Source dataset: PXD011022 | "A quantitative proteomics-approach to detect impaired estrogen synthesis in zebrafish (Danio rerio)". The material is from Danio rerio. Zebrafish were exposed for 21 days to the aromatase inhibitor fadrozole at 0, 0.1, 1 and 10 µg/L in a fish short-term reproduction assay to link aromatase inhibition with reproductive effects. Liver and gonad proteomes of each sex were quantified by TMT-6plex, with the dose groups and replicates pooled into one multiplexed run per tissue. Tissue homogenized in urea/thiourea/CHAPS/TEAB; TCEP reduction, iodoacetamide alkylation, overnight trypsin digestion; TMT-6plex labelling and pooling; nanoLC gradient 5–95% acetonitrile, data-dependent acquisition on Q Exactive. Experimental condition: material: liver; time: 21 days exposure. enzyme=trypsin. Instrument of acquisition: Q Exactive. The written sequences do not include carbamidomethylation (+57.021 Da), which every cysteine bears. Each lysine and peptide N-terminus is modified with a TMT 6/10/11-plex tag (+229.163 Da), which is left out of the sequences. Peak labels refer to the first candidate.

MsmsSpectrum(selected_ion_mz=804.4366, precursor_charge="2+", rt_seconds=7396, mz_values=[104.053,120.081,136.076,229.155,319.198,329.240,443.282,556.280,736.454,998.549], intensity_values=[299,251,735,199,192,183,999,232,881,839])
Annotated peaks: 329.240 -> b(1) +V, 443.282 -> b(2) +N, 736.454 -> b(5) +PPV, 998.549 -> b(7) +FD, 556.280 -> int. PPVFD, 104.053 -> Imm-M, 120.081 -> Imm-F, 136.076 -> Imm-Y
ID: VNPPVFDMALYL
Conf.: 0.85
Not ruled out: something unlisted - 0.15
PTMs: only the fixed ones | Formula: C74[13C]4H119N14[15N]O19S | Calculated monoisotopic mass: 1606.8632 Da | Mass error: -2.8 ppm | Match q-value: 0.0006 | Protein match: Profilin (pfn1, E7F0A1) | Protein's organism: Danio rerio | Measured neutral mass: 1606.859 Da | Order not fixed by the main ion series: P3-V5, F6-D7, M8-L12